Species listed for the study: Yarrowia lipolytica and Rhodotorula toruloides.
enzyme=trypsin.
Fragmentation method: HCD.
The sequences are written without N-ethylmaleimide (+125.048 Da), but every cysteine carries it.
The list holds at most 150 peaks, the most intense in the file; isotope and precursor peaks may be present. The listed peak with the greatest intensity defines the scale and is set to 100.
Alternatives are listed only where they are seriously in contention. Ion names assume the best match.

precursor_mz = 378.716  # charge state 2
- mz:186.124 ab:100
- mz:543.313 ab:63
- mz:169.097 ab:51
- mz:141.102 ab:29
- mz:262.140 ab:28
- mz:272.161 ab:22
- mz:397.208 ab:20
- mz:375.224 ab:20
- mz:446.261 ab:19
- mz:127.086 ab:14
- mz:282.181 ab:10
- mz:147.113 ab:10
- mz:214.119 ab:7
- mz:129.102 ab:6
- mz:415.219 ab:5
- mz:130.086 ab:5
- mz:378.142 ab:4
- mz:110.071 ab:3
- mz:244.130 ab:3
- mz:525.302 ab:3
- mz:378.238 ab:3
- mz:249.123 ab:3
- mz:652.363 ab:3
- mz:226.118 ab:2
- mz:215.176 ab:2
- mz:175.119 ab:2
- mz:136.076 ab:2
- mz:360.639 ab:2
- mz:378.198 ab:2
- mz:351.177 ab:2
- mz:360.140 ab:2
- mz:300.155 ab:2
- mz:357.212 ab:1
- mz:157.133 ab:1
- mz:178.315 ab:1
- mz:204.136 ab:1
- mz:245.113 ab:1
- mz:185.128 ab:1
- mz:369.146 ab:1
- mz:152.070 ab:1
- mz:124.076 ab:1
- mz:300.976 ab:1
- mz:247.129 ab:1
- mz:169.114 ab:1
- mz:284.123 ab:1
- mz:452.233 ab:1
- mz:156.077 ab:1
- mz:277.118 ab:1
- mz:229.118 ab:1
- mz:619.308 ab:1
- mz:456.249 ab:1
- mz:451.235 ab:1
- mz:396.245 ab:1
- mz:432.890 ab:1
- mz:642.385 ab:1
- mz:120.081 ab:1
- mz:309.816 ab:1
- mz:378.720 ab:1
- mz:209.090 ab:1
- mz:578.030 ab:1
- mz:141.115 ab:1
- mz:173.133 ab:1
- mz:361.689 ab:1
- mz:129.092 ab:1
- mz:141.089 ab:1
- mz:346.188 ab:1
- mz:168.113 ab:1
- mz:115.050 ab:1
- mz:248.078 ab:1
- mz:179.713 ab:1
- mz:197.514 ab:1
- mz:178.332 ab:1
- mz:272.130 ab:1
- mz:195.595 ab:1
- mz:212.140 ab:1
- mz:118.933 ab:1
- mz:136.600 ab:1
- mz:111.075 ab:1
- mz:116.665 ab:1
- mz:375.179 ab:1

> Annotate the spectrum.
147.113 [y1+]; 262.140 [y2+]; 375.224 [y3+]; 446.261 [y4+]; 543.313 [y5+]; 272.161 [y5++]; 642.385 [y6+]; 214.119 [b2+]; 129.102 [y1-H2O+]; 130.086 [y1-NH3+]; 244.130 [y2-H2O+]; 245.113 [y2-NH3+]; 357.212 [y3-H2O+]; 525.302 [y5-H2O+]; 186.124 [a2+]; 141.102 [internal PA-CO]; 157.133 [internal AI-CO]; 169.097 [internal PA]; 185.128 [internal AI]; 229.118 [internal ID]; 282.181 [internal PAI]; 300.155 [internal AID]; 397.208 [internal PAID]

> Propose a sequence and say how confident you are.
NVPAIDK (confident, 99%)

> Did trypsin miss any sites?
There are none.

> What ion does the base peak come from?
The ion a2+ gives the peak at m/z 186.124; it corresponds to the first 2 residues (NV), charge 1+, minus CO.

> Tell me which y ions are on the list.
y1, y2, y3, y4, y5 and y6.

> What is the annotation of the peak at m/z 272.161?
Assignment for m/z 272.161: y5++, i.e. the last 5 residues (PAIDK), charge 2+.